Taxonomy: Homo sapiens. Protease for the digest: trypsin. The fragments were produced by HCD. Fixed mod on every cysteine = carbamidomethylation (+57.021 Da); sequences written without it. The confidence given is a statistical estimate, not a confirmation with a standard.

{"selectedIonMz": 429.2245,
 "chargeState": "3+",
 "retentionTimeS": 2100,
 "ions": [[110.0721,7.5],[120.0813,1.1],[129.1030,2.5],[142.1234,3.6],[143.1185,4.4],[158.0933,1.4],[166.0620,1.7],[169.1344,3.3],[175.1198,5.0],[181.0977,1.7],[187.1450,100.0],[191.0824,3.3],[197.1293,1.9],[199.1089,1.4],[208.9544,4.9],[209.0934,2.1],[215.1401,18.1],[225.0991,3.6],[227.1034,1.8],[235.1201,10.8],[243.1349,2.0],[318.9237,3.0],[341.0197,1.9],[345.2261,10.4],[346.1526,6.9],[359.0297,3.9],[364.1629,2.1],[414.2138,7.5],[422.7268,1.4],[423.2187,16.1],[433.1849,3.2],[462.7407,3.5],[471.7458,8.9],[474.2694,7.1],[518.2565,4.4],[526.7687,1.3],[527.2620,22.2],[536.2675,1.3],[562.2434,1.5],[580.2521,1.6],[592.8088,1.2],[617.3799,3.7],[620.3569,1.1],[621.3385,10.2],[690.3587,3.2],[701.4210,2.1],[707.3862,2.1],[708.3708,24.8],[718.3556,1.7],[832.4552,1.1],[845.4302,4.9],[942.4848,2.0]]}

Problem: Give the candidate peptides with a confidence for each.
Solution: TIEPHSFQ[+0.9840]GLR
Conf.: very strong

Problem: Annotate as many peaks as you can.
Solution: 175.12 (y1 +R); 345.23 (y3 +GL); 474.27 (y4 +Q[+0.9840]); 621.34 (y5 +F); 708.37 (y6 +S); 845.43 (y7 +H); 423.22 (y7 2+); 942.48 (y8 +P); 471.75 (y8 2+); 536.27 (y9 2+ +E); 592.81 (y10 2+ +I); 215.14 (b2 +TI); 158.09 (y1-NH3); 690.36 (y6-H2O); 414.21 (y7-H2O 2+); 462.74 (y8-H2O 2+); 527.26 (y9-H2O 2+); 197.13 (b2-H2O); 187.15 (a2); 199.11 (internal EP-CO); 209.09 (internal EP-H2O); 225.10 (internal HS); 227.10 (internal EP); 235.12 (internal PH); 243.13 (internal IE); 346.15 (internal EPH-H2O); 364.16 (internal EPH); 110.07 (Imm-H); 120.08 (Imm-F)

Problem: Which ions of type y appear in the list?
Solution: y1, y3, y4, y5, y6, y7, y8, y9 and y10.

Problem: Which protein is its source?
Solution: Leucine-rich repeat and immunoglobulin-like domain-containing nogo receptor-interacting protein 2 (LINGO2, Q7L985), residues 311 to 321.

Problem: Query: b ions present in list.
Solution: b2.